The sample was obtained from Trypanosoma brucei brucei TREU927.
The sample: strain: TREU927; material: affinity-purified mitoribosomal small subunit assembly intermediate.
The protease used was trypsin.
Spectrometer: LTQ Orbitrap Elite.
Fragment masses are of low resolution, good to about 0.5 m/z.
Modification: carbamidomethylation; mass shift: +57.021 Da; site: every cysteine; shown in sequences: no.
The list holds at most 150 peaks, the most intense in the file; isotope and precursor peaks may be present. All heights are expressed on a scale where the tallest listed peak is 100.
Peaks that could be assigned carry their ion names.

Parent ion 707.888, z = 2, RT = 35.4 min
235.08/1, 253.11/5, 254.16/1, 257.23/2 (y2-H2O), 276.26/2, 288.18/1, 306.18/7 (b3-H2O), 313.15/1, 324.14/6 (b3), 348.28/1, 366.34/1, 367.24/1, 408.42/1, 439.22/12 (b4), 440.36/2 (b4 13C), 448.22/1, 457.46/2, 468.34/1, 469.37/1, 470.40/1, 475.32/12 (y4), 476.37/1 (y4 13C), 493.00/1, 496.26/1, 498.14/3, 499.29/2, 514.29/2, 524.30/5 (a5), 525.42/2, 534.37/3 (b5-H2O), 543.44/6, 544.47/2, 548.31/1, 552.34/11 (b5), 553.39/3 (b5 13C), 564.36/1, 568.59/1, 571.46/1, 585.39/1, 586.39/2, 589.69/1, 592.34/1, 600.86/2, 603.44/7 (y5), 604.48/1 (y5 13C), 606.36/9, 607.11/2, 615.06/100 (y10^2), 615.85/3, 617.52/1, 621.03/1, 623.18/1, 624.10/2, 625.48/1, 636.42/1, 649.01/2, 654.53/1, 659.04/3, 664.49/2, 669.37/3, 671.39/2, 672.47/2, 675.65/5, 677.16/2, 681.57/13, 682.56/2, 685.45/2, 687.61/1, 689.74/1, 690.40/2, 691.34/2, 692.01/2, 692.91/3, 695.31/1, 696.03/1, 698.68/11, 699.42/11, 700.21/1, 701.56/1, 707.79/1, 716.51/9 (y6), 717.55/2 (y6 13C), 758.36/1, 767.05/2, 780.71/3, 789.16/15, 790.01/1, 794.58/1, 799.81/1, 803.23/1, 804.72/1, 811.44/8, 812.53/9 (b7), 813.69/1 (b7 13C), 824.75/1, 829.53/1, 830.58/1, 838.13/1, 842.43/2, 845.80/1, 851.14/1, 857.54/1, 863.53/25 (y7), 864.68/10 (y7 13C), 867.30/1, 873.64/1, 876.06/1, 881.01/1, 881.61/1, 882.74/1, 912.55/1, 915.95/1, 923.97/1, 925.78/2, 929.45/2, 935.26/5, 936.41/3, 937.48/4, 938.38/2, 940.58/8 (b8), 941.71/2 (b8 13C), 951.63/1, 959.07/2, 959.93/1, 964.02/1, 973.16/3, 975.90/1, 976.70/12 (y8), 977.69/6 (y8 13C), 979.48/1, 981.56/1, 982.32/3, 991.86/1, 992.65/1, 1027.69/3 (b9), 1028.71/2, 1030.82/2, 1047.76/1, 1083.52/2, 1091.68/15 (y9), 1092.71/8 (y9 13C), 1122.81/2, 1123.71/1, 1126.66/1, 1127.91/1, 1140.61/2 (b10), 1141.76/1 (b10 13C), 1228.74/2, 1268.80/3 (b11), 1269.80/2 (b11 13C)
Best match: SVHDIFLQSLQK (almost certain)
Calculated mass: 1413.7616 Da
Share of listed intensity explained: 55%
Backbone bonds with an ion: 10 of 11
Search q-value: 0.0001